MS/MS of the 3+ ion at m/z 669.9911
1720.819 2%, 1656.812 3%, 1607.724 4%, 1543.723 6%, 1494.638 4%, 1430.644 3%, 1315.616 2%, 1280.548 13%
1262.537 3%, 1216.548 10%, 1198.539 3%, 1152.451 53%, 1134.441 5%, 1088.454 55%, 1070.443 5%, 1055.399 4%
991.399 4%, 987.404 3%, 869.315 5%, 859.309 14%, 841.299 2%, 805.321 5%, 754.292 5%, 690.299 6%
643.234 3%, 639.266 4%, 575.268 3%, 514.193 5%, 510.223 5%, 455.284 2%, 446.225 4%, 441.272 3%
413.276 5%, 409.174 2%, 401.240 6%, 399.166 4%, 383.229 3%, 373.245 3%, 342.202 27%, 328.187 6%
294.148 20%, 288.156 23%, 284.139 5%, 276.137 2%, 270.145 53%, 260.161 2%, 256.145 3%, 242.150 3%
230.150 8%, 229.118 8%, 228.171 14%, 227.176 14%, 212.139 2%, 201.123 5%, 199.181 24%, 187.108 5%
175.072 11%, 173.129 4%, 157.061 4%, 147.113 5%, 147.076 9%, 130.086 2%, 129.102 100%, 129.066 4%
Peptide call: SSIILDVKPWDDETDM[Oxidation]K - 55%; SSILLDVKPWDDETDM[Oxidation]K - 40%
Precursor neutral mass: 2006.951 Da
Peak annotations for the leading candidate:
147.113	y1
294.148	y2
409.174	y3
510.223	y4
639.266	y5
754.292	y6
869.315	y7
1055.399	y8
1152.451	y9
1280.548	y10
1494.638	y12
1607.724	y13
1720.819	y14
175.072	b2
288.156	b3
401.240	b4
129.102	y1-H2O
130.086	y1-NH3
230.150	y2-CH4SO
276.137	y2-H2O
446.225	y4-CH4SO
575.268	y5-CH4SO
690.299	y6-CH4SO
805.321	y7-CH4SO
991.399	y8-CH4SO
1088.454	y9-CH4SO
1134.441	y9-H2O
1216.548	y10-CH4SO
1262.537	y10-H2O
1315.616	y11-CH4SO
1430.644	y12-CH4SO
1543.723	y13-CH4SO
1656.812	y14-CH4SO
157.061	b2-H2O
270.145	b3-H2O
383.229	b4-H2O
147.076	a2
260.161	a3
373.245	a4
328.187	int. LDV
342.202	int. ILD
399.166	int. PWD
441.272	int. ILDV
455.284	int. IILD
514.193	int. PWDD
643.234	int. PWDDE

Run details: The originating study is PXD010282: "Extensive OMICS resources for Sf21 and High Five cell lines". Organisms in this study: Spodoptera frugiperda and Trichoplusia ni. Experimental condition: strain: Sf21; material: cells; extract: tryptic peptides, high pH reversed-phase prefractionated; method: MaxQuant Andromeda peak list, HCD FTMS. Cleavage enzyme: trypsin. Where isotope peaks gave a fragment's charge, it was converted to its singly charged m/z.